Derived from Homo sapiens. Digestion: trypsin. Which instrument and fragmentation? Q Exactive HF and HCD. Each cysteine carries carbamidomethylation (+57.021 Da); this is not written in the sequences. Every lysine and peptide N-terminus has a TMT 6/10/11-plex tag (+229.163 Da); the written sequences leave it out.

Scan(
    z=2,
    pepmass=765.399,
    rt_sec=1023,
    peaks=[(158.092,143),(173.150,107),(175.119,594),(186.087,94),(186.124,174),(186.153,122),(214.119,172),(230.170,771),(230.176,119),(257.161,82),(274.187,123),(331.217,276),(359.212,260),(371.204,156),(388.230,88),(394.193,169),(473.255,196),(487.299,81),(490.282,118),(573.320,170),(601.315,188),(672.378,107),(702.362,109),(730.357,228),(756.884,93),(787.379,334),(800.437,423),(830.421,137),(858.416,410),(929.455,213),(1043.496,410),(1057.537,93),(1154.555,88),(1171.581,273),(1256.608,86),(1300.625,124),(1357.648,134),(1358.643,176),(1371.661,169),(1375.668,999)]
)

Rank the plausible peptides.
ENQEGAANVNVR, probability 99%

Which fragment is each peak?
230.170 intact tag | 175.119 y1 | 800.437 y8 | 858.416 b6 | 1043.496 b8 | 787.379 b5 | 331.217 a1 | 1171.581 y11 | 359.212 b1 | 730.357 b4 | 929.455 b7 | 473.255 b2 | 601.315 b3 | 186.124 int NV-CO | 214.119 int NV | 573.320 a3 | 371.204 y3-NH3 | 158.092 y1-NH3 | 830.421 a6 | 274.187 y2 | 702.362 a4 | 672.378 y6 | 186.087 int AN | 1057.537 y10 | 756.884 prec-NH3++ | 1154.555 y11-NH3 | 388.230 y3 | 1256.608 b10 | 257.161 y2-NH3 | 487.299 y4

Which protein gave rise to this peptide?
Spartin (SPART, Q8N0X7), residues 637 to 648.

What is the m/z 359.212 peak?
m/z 359.212 is assigned as b1, that is, the first residue (E), charge 1+.